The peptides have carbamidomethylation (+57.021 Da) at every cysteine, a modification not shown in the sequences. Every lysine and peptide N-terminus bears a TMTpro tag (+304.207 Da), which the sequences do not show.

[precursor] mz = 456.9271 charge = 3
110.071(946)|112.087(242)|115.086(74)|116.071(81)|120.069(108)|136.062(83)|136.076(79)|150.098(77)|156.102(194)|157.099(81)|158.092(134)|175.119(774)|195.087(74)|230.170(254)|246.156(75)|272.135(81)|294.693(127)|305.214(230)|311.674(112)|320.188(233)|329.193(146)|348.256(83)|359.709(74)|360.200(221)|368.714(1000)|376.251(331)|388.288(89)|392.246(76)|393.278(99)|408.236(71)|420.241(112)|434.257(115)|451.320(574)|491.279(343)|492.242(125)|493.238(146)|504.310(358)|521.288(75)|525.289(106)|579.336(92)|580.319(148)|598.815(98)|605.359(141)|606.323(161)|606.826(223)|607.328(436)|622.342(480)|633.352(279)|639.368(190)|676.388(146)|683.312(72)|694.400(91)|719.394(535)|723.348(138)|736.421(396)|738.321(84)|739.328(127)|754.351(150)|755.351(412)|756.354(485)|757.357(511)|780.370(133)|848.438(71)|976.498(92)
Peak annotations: 175.119: y1 +R | 329.193: y3 +GP | 639.368: y6 +PGR | 320.188: y6++ | 736.421: y7 +P | 368.714: y7++ | 376.251: b1 +A | 504.310: b2 +Q | 633.352: b3 +E | 158.092: y1-NH3 | 525.289: y5-NH3 | 622.342: y6-NH3 | 311.674: y6-NH3++ | 719.394: y7-NH3 | 360.200: y7-NH3++ | 848.438: y8-NH3 | 976.498: y9-NH3 | 348.256: a1 | 605.359: a3 | 408.236: int. PPGR | 112.087: imm R-NH3 | 305.214: whole tag
Shortlist:
- AQEPPGRGPR [firm, 99%]
Modified residues: only the fixed ones | Formula: C52[13C]7H98N18[15N]2O17 | Mass error: +0.0 ppm | Cleavages seen: 6 of 9 | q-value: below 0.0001 | Protein: Growth/differentiation factor 6 (GDF6, Q6KF10) | Protein's organism: Homo sapiens | Neutral mass: 1367.759 Da | Stretches of unproven order: P5-R7, G8-P9

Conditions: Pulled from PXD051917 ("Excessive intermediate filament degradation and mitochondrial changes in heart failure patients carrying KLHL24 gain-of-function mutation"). The biological source of the sample is Homo sapiens. The study asks how a gain-of-function mutation in the ubiquitin ligase adaptor KLHL24 causes heart failure. It compares patient-derived induced pluripotent stem cell cardiomyocytes carrying the mutation with gene-repaired isogenic controls by TMT proteomics, and patient left ventricle tissue with control tissue by label-free proteomics. Protease for the digest: trypsin. Instrument = Orbitrap Exploris 480; fragmentation = HCD.